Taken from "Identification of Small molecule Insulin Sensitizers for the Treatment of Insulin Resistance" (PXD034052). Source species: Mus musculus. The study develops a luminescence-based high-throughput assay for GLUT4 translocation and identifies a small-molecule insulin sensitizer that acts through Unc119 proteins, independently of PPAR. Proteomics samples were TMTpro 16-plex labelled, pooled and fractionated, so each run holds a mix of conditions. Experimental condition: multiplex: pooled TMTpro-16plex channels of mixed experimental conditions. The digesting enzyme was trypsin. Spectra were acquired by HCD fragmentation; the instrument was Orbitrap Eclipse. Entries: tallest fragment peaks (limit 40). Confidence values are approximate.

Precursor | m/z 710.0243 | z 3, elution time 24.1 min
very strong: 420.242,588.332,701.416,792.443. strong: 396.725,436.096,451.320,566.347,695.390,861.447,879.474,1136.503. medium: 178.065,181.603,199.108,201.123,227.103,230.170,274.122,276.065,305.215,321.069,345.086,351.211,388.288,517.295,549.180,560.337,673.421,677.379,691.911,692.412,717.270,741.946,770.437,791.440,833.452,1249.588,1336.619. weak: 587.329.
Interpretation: (tmtpro)-DPALC(cam)C(cam)DLSPEDK(tmtpro)
Chance of being right: 0.99
Monoisotopic mass: 2127.0473 Da; Precursor error: +1.8 ppm; Share of listed intensity explained: 89%; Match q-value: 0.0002; Observed mass: 2127.051 Da; Residues whose order the peaks leave open: C6-D7
Marked peaks: {"792.443": "y4", "701.416": "b4", "588.332": "b3", "420.242": "b1", "1136.503": "b7", "566.347": "y2", "695.390": "y3", "396.725": "y4²⁺", "436.096": "internal C(cam)C(cam)D", "451.320": "y1", "861.447": "b5", "879.474": "y5", "673.421": "a4", "276.065": "internal C(cam)D", "560.337": "a3", "199.108": "internal PE-CO", "717.270": "internal PALC(cam)C(cam)D", "305.215": "tag ion", "227.103": "internal PE", "1249.588": "b8", "321.069": "internal C(cam)C(cam)", "549.180": "internal LC(cam)C(cam)D", "833.452": "a5", "517.295": "b2", "677.379": "y3-H2O", "274.122": "internal LC(cam)", "1336.619": "b9", "201.123": "internal LS"}